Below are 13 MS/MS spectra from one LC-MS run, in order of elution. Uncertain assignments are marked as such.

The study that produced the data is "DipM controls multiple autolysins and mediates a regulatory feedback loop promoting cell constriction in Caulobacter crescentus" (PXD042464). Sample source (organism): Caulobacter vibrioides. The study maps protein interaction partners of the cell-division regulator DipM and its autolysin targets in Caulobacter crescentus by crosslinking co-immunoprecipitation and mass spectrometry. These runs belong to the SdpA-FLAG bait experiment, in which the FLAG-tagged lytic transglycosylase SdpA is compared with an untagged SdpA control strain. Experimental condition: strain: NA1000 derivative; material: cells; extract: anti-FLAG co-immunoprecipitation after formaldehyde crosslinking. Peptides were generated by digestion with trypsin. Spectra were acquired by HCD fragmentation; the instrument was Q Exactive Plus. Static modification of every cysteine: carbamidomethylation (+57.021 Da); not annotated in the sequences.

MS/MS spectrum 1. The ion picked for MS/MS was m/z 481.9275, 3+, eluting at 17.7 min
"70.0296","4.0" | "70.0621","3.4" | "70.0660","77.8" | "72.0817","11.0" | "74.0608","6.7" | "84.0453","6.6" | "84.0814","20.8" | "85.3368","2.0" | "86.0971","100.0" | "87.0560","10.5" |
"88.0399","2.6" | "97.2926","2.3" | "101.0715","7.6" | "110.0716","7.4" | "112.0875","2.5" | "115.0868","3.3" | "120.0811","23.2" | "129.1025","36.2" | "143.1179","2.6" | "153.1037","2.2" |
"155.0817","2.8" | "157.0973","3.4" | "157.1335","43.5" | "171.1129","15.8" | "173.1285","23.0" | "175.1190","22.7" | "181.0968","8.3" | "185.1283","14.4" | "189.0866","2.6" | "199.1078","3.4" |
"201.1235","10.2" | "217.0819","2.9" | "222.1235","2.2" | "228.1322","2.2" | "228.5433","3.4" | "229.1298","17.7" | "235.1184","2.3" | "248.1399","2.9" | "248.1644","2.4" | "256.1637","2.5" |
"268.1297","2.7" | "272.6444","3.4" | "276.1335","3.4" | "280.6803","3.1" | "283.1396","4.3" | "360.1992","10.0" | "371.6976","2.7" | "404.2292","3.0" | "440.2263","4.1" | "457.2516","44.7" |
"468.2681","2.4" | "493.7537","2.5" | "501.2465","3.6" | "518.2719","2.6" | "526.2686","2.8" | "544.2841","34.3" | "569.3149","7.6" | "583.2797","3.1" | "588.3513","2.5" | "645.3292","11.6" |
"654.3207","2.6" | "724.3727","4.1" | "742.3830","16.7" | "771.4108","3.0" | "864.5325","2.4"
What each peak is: 86.0971 (imm(L/I)) | 70.0660 (imm(P)) | 457.2516 (y4) | 157.1335 (a2) | 544.2841 (y5) | 120.0811 (imm(F)) | 175.1190 (y1) | 84.0814 (imm(K-NH3)) | 229.1298 (y4²⁺) | 742.3830 (y7) | 171.1129 (PT-CO internal) | 185.1283 (b2) | 645.3292 (y6) | 87.0560 (imm(N)) | 360.1992 (y3) | 181.0968 (PT-H2O internal) | 101.0715 (imm(Q)) | 74.0608 (imm(T)) | 84.0453 (imm(Q-NH3)) | 283.1396 (PGQ internal) | 440.2263 (y4-NH3) | 724.3727 (y7-H2O) | 276.1335 (QF internal) | 272.6444 (y5²⁺) | 199.1078 (PT internal) | 404.2292 (KQF internal) | 248.1399 (QF-CO internal) | 526.2686 (y5-H2O) | 155.0817 (PG internal) | 371.6976 (y7²⁺) | 189.0866 (TS internal) | 518.2719 (KQFN internal) | 112.0875 (imm(R-NH3)) | 588.3513 (b5)
Candidates:
1. ALKQFNPTSPGQR, confident, 99%
Modified residues: none | Chemical formula: C63H102N20O19 | Theoretical neutral mass: 1442.7630 Da | Backbone bonds with an ion: 8 of 12 | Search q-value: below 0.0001 | From protein: Large ribosomal subunit protein uL2 (rplB, B8H4D7) | Neutral mass: 1442.761 Da | Order taken from the database: A1-L2, K3-F5, G11-Q12

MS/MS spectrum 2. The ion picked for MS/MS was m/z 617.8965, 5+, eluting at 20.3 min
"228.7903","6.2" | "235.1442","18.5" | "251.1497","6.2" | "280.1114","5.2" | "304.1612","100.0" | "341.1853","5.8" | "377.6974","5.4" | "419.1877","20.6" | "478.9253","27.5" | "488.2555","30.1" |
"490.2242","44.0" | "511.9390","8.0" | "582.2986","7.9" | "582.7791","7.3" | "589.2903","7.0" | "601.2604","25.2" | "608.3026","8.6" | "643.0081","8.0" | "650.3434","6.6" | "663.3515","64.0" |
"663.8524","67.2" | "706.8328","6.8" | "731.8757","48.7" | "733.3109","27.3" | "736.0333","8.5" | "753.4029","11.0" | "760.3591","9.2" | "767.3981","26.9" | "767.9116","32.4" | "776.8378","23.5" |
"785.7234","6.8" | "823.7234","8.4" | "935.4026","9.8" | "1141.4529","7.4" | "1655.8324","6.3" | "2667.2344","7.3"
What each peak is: 304.1612 (y2) | 663.8524 (b12²⁺ M+1) | 663.3515 (b12²⁺) | 731.8757 (b13²⁺) | 490.2242 (y4) | 488.2555 (b13³⁺) | 733.3109 (y6) | 767.3981 (b14²⁺) | 601.2604 (y5-NH3) | 776.8378 (y13²⁺) | 419.1877 (y3) | 235.1442 (a2) | 760.3591 (b6) | 736.0333 (b20³⁺) | 511.9390 (b14³⁺) | 1141.4529 (y9)
Candidates:
1. YVERPDLARPAGHAPDKATCFDQADER, fairly confident, 90%
Modified residues: only the fixed ones | Chemical formula: C131H201N41O44S | Theoretical neutral mass: 3084.4472 Da | Backbone bonds with an ion: 10 of 26 | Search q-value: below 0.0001 | From protein: Endoglucanase (CCNA_02310, A0A0H3C8R3) | Neutral mass: 3084.446 Da | Order taken from the database: Y1-D6, L7-G12, P15-A18, T19-C20, D22-Q23, E26-R27

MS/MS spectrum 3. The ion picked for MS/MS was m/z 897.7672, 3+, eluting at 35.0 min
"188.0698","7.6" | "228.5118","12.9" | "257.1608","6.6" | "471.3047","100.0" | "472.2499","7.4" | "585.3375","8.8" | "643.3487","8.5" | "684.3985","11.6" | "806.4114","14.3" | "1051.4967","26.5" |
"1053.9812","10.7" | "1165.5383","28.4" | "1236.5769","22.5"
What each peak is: 471.3047 (y4) | 1165.5383 (y11) | 1051.4967 (y10) | 1236.5769 (y12) | 806.4114 (y7) | 684.3985 (b7) | 1053.9812 (y20²⁺) | 585.3375 (b6) | 643.3487 (y6) | 472.2499 (b5) | 257.1608 (b3)
Candidates:
1. AGKNTIVASAYDTYANGGMYGDPAKR, fairly confident, 90%
Modified residues: none | Chemical formula: C116H179N33O39S | Theoretical neutral mass: 2690.2759 Da | Backbone bonds with an ion: 10 of 25 | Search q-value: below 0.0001 | From protein: Sialic acid-specific 9-O-acetylesterase (CCNA_03151, A0A0H3CCH7) | Neutral mass: 2690.280 Da | Order taken from the database: A1-K3, N4-T5, A8-Y14, G17-M19, G21-D22, P23-R26

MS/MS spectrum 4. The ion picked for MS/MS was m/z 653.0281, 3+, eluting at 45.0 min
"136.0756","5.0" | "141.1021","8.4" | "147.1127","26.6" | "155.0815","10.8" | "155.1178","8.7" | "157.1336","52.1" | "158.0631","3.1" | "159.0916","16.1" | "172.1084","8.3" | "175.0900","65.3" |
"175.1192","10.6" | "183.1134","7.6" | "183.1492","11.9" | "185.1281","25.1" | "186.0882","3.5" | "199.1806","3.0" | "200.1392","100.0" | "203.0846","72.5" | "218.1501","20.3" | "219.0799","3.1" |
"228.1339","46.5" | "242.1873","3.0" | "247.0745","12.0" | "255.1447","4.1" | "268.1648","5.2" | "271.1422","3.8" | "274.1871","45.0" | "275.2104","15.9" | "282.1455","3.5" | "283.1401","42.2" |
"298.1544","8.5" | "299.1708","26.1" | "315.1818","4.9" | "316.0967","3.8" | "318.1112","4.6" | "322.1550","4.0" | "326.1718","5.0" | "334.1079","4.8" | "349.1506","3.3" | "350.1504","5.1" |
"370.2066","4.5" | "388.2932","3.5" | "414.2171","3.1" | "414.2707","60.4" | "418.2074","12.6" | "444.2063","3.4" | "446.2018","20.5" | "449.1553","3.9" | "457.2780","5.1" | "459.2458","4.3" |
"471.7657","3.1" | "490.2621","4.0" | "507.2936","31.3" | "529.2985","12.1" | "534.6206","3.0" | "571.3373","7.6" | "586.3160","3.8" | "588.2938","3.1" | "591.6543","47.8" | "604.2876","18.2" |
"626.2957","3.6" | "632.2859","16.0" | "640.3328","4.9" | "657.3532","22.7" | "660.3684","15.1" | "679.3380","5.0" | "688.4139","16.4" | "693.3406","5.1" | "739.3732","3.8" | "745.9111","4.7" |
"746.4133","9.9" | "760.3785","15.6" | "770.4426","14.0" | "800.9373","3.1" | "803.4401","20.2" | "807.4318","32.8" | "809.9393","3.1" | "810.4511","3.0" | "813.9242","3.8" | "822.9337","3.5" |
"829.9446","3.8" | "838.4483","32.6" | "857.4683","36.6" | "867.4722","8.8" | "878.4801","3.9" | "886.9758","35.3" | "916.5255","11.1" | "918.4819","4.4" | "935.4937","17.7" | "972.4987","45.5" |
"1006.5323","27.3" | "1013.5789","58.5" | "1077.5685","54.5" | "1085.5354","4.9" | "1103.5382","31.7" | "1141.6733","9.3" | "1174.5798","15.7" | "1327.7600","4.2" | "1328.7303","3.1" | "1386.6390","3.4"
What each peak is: 1013.5789 (y9) | 157.1336 (a2) | 591.6543 (y15³⁺) | 283.1401 (PGQ internal) | 886.9758 (y15²⁺) | 838.4483 (y14²⁺) | 507.2936 (y9²⁺) | 147.1127 (y1) | 185.1281 (b2) | 446.2018 (PGQY internal) | 803.4401 (y7) | 688.4139 (y6) | 159.0916 (imm(W)) | 632.2859 (PGQYW internal) | 275.2104 (y2) | 760.3785 (PGQYWK internal) | 916.5255 (y8) | 1141.6733 (y10) | 571.3373 (y10²⁺) | 136.0756 (imm(Y)) | 326.1718 (PLD internal) | 745.9111 (y12²⁺) | 1327.7600 (y11) | 829.9446 (y14-NH3²⁺) | 626.2957 (PLDGGW internal) | 388.2932 (y3) | 349.1506 (GQY internal) | 800.9373 (y13-H2O²⁺) | 809.9393 (y13²⁺)
Candidates:
1. LAPGQYWKPLDGGWIKK, confident, 99%
Modified residues: none | Chemical formula: C95H141N23O22 | Theoretical neutral mass: 1956.0622 Da | Backbone bonds with an ion: 13 of 16 | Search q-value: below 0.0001 | From protein: DUF1318 domain-containing protein (CCNA_03667, A0A0H3CDZ2) | Neutral mass: 1956.062 Da | Order taken from the database: L1-A2, G12-W14
Probably mixed in: MAMDSLQDPVAK, charge 2, m/z 653.31; its peaks: 203.0846 (b2) | 218.1501 (y2) | 414.2707 (y4) | 449.1553 (b4) | 529.2985 (y5) | 657.3532 (y6) | 770.4426 (y7) | 857.4683 (y8) | 972.4987 (y9) | 1103.5382 (y10) | 1174.5798 (y11)

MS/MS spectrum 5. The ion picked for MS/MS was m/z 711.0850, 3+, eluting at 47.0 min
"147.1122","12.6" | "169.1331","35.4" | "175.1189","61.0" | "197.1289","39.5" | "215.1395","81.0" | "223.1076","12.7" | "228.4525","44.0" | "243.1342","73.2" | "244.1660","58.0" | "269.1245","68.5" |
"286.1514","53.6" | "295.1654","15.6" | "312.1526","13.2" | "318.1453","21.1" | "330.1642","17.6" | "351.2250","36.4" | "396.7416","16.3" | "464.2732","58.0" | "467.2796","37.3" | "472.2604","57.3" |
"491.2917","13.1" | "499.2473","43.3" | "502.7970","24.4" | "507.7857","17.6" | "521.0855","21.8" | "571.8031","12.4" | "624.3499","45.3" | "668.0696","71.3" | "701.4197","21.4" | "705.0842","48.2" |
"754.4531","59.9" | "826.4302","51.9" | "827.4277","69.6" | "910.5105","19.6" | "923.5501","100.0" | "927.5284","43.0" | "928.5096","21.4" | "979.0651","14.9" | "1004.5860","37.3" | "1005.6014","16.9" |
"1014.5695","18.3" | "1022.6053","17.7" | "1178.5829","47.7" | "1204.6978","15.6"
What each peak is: 923.5501 (y17²⁺) | 215.1395 (EI-CO internal) | 243.1342 (EI internal) | 668.0696 (y18³⁺) | 269.1245 (b2-NH3) | 175.1189 (y1) | 754.4531 (y14²⁺) | 464.2732 (y8²⁺) | 286.1514 (b2) | 705.0842 (precursor-H2O³⁺) | 624.3499 (b5) | 927.5284 (y8) | 197.1289 (PV internal) | 467.2796 (b8²⁺) | 1004.5860 (b9) | 351.2250 (y6²⁺) | 169.1331 (PV-CO internal) | 502.7970 (b9²⁺) | 910.5105 (y8-NH3) | 1014.5695 (y9) | 507.7857 (y9²⁺) | 330.1642 (EIS internal) | 1204.6978 (b11) | 979.0651 (b18²⁺)
Candidates:
1. ERPLQPVLALSPEISAVRR, fairly confident, 90%
Modified residues: none | Chemical formula: C94H163N29O27 | Theoretical neutral mass: 2130.2273 Da | Backbone bonds with an ion: 9 of 18 | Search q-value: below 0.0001 | From protein: Pyruvate kinase (CCNA_02130, A0A0H3C915) | Neutral mass: 2130.233 Da | Order taken from the database: P3-Q5, P6-L8, P12-E13, I14-R18

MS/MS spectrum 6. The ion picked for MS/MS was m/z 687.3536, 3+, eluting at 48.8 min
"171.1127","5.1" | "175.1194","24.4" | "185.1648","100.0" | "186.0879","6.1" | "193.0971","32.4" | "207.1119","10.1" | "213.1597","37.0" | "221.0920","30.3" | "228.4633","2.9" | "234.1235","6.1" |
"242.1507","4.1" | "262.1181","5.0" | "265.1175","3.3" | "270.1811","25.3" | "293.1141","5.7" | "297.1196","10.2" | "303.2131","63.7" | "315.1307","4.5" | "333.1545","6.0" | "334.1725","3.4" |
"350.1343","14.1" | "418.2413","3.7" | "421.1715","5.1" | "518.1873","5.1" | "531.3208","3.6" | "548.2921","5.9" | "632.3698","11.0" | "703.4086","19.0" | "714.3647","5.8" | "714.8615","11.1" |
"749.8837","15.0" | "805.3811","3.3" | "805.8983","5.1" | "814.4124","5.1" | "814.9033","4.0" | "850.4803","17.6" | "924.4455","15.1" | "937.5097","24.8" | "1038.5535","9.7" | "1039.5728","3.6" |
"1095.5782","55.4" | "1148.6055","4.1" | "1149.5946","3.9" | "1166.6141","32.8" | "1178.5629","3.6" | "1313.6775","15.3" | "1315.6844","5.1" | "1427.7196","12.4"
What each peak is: 185.1648 (a2) | 303.2131 (y2) | 1095.5782 (y10) | 213.1597 (b2) | 1166.6141 (y11) | 193.0971 (GY-CO internal) | 221.0920 (GY internal) | 270.1811 (b3) | 937.5097 (y8) | 175.1194 (y1) | 703.4086 (y6) | 850.4803 (y7) | 1313.6775 (y12) | 924.4455 (y17²⁺) | 749.8837 (y14²⁺) | 350.1343 (GYE internal) | 1427.7196 (y13) | 632.3698 (y5) | 297.1196 (EAN-H2O internal) | 1038.5535 (y9) | 234.1235 (NF-CO internal) | 186.0879 (AN internal) | 333.1545 (ANF internal) | 548.2921 (y10²⁺) | 714.3647 (y13²⁺) | 293.1141 (YE internal) | 814.4124 (y15²⁺) | 805.8983 (y15-NH3²⁺) | 171.1127 (LG internal) | 421.1715 (GYEA internal) | 262.1181 (NF internal) | 315.1307 (EAN internal) | 1148.6055 (y11-H2O) | 1149.5946 (y11-NH3) | 418.2413 (y3) | 531.3208 (y4) | 334.1725 (LGY internal) | 265.1175 (YE-CO internal)
Candidates:
1. VLGYEANFAGTSFATLDKR, confident, 99%
Modified residues: none | Chemical formula: C93H142N24O29 | Theoretical neutral mass: 2059.0375 Da | Backbone bonds with an ion: 17 of 18 | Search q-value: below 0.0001 | From protein: Zinc metalloprotease (CCNA_02914, A0A0H3CAA6) | Neutral mass: 2059.039 Da | Order taken from the database: V1-L2

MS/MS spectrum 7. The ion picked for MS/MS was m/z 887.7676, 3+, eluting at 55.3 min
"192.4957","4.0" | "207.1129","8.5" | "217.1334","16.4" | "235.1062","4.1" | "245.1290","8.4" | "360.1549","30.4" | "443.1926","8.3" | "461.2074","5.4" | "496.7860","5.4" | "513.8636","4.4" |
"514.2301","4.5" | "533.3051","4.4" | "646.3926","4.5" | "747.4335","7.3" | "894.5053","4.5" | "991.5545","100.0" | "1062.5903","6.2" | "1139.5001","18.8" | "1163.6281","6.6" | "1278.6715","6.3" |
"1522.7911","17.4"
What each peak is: 991.5545 (y9) | 360.1549 (PFD internal) | 1139.5001 (b10) | 1522.7911 (y14) | 217.1334 (PF-CO internal) | 207.1129 (a2) | 245.1290 (PF internal) | 747.4335 (y7) | 1163.6281 (y11) | 1278.6715 (y12) | 1062.5903 (y10) | 894.5053 (y8) | 646.3926 (y6) | 533.3051 (y5) | 235.1062 (b2)
Candidates:
1. AYMTCNKNGVPFDTAPFTITSGIR, fairly confident, 90%
Modified residues: only the fixed ones | Chemical formula: C117H181N31O36S2 | Theoretical neutral mass: 2660.2727 Da | Backbone bonds with an ion: 10 of 23 | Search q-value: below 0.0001 | From protein: Serine hydroxymethyltransferase (glyA, Q9A8J6) | Neutral mass: 2660.281 Da | Order taken from the database: A1-Y2, M3-V10, P11-F12, T20-R24

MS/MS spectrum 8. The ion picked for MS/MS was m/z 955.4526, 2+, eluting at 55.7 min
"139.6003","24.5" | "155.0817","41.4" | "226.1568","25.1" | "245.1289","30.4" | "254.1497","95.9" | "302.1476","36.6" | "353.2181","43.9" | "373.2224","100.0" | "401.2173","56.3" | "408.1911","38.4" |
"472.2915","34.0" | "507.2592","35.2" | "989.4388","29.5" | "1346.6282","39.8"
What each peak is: 373.2224 (a4) | 254.1497 (PGV internal) | 401.2173 (b4) | 353.2181 (PGVV internal) | 1346.6282 (y13-CH4SO) | 408.1911 (y4) | 302.1476 (b3) | 507.2592 (y5) | 245.1289 (b2)
Candidates:
1. FPGVVTSGEDWIDVGM(+15.99)GK, fairly confident, 90%
Modified residues: oxidation on M16 | Chemical formula: C85H128N20O28S | Theoretical neutral mass: 1908.8928 Da | Backbone bonds with an ion: 5 of 17 | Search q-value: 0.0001 | From protein: Glyceraldehyde 3-phosphate dehydrogenase (CCNA_03358, A0A0H3CEP3) | Neutral mass: 1908.891 Da | Order taken from the database: F1-P2, V5-D13, G15-K18

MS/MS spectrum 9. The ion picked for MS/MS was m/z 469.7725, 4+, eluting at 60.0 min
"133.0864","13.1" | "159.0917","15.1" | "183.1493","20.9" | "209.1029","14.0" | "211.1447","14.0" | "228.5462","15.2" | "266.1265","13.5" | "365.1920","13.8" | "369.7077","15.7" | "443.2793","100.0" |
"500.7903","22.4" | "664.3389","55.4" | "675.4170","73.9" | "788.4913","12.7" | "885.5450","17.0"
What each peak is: 443.2793 (y8²⁺) | 675.4170 (y6) | 664.3389 (b7) | 500.7903 (y9²⁺) | 183.1493 (PL-CO internal) | 885.5450 (y8) | 209.1029 (b2) | 211.1447 (PL internal) | 365.1920 (b4) | 266.1265 (b3) | 788.4913 (y7)
Candidates:
1. AHGVIDAIVDPLTSALKR, fairly confident, 90%
Modified residues: none | Chemical formula: C83H142N24O25 | Theoretical neutral mass: 1875.0578 Da | Backbone bonds with an ion: 8 of 17 | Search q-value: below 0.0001 | From protein: Arginine biosynthesis bifunctional protein ArgJ (argJ, A0A0H3CE38) | Neutral mass: 1875.061 Da | Order taken from the database: A1-H2, I5-A7, I8-V9, T13-R18

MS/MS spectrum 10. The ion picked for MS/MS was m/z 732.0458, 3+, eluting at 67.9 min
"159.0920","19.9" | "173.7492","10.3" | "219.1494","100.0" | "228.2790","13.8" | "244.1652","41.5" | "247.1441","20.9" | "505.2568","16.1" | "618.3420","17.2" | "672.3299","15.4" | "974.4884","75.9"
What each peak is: 219.1494 (a2) | 974.4884 (y17²⁺) | 244.1652 (y2) | 247.1441 (b2) | 159.0920 (imm(W)) | 618.3420 (y6) | 505.2568 (y5)
Candidates:
1. FVEASLRDPFDLWLSSSPK, tentative, 60%
2. none of these, tentative, 40%
Neutral mass: 2193.116 Da

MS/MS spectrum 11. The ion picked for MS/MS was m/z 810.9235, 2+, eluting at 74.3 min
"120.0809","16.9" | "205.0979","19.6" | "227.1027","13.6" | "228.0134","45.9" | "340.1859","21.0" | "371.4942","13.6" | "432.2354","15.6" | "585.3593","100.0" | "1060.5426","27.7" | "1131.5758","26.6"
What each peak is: 1060.5426 (y9) | 1131.5758 (y10) | 205.0979 (b2) | 120.0809 (imm(F)) | 432.2354 (y3)
Candidates:
1. GFITAAADDLITWAR, fairly confident, 90%
Modified residues: none | Chemical formula: C74H113N19O22 | Theoretical neutral mass: 1619.8308 Da | Backbone bonds with an ion: 4 of 14 | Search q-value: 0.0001 | From protein: NADH-quinone oxidoreductase subunit B (nuoB, B8GWV5) | Neutral mass: 1619.832 Da | Order taken from the database: G1-F2, I3-A5, A7-T12, W13-R15

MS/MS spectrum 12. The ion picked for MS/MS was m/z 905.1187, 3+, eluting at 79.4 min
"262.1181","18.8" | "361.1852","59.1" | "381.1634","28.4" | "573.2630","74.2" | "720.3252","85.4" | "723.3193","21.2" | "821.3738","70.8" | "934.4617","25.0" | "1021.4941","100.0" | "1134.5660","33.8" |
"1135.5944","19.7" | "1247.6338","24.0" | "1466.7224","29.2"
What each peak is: 1021.4941 (y9) | 720.3252 (y6) | 573.2630 (y5) | 821.3738 (y7) | 361.1852 (y3) | 1134.5660 (y10) | 1466.7224 (y13) | 381.1634 (b3) | 934.4617 (y8) | 1247.6338 (b13) | 723.3193 (b7) | 262.1181 (FN internal)
Candidates:
1. GHWLGGDPVGTAVFNALSLTFPDGER, fairly confident, 90%
Modified residues: none | Chemical formula: C123H181N33O37 | Theoretical neutral mass: 2712.3296 Da | Backbone bonds with an ion: 10 of 25 | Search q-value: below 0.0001 | From protein: Metal-dependent hydrolase (CCNA_01406, A0A0H3C6G1) | Neutral mass: 2712.334 Da | Order taken from the database: G1-W3, L4-D7, P8-V13, F14-A16, P22-D23, G24-R26

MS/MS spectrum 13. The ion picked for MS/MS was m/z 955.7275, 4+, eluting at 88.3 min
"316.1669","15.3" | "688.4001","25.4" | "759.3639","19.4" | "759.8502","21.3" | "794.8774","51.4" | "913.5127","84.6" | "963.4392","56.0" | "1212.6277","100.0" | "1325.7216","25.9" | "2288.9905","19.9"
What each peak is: 1212.6277 (y11) | 913.5127 (y8) | 963.4392 (b9) | 1325.7216 (y12) | 688.4001 (y6) | 316.1669 (b3)
Candidates:
1. MIAWFGGAEPVTAEGAMALASAYQAIGQNPQATDLIR, tentative, 60%
2. none of these, tentative, 40%
Neutral mass: 3818.881 Da